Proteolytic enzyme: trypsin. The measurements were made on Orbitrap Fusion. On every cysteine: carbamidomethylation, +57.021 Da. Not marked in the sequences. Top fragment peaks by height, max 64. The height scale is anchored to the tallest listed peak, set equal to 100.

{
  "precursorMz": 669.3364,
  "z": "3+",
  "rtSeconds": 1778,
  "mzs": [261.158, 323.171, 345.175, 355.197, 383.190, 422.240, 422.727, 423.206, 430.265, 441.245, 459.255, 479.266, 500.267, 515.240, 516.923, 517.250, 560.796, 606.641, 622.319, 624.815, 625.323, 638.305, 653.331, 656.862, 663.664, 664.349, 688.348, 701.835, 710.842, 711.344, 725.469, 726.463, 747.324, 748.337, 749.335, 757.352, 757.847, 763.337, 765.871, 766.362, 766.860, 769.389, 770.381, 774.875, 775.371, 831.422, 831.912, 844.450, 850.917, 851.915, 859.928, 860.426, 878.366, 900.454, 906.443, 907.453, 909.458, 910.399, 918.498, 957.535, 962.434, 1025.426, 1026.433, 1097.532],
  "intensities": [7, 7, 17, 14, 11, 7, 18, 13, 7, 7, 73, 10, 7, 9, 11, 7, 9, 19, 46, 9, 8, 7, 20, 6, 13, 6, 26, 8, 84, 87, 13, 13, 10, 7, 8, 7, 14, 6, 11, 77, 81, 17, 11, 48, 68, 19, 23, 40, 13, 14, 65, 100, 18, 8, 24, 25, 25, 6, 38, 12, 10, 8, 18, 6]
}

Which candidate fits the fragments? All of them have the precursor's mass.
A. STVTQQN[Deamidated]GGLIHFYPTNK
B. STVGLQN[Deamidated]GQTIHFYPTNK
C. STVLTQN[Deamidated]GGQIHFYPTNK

Final answer: B, STVGLQN[Deamidated]GQTIHFYPTNK.

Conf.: near certain, 98%
Peak labels:
261.158,y2
459.255,y4
622.319,y5
769.389,y6
906.443,y7
560.796,y9++
624.815,y10++
653.331,y11++
710.842,y12++
774.875,y13++
831.422,y14++
859.928,y15++
909.458,y16++
606.641,y16+++
345.175,b4
441.245,y4-H2O
701.835,y12-H2O++
766.362,y13-NH3++
850.917,y15-H2O++
900.454,y16-H2O++
765.871,b14-NH3++
663.664,precursor-NH3+++
711.344,y12++ M+1
766.860,y13-NH3++ M+1
775.371,y13++ M+1
860.426,y15++ M+1
907.453,y7 M+1